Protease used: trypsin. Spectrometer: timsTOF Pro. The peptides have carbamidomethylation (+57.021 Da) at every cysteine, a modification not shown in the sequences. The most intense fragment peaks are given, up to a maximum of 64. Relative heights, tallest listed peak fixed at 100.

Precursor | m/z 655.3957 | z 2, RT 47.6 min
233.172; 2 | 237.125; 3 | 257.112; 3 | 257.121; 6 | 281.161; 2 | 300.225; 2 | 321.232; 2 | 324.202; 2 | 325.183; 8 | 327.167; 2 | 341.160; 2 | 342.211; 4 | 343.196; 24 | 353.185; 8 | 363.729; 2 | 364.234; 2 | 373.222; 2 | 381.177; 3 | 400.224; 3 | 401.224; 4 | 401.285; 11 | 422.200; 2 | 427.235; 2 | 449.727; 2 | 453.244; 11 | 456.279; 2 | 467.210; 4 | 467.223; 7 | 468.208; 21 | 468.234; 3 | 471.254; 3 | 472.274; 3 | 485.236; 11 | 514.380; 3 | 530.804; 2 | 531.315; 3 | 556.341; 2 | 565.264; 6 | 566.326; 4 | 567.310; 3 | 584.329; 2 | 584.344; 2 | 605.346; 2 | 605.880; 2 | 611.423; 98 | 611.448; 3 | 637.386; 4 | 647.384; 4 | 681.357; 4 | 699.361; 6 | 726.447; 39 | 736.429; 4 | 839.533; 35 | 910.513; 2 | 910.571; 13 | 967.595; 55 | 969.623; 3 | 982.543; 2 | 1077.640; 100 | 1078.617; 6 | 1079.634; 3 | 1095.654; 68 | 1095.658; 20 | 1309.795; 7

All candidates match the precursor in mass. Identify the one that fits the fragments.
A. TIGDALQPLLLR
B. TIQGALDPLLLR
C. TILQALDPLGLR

Final answer: B, TIQGALDPLLLR.

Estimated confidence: 99%
Peak identities: {"1077.64": "y10-H2O", "611.42": "y5", "1095.65": "y10", "967.60": "y9", "726.45": "y6", "839.53": "y7", "343.20": "b3", "910.57": "y8", "453.24": "b5-H2O", "401.29": "y3", "325.18": "b3-H2O", "699.36": "b7", "1078.62": "y10-NH3", "681.36": "b7-H2O", "566.33": "b6-H2O", "514.38": "y4", "400.22": "b4", "471.25": "b5", "567.31": "b6-NH3", "584.34": "b6", "556.34": "a6", "363.73": "y6^2"}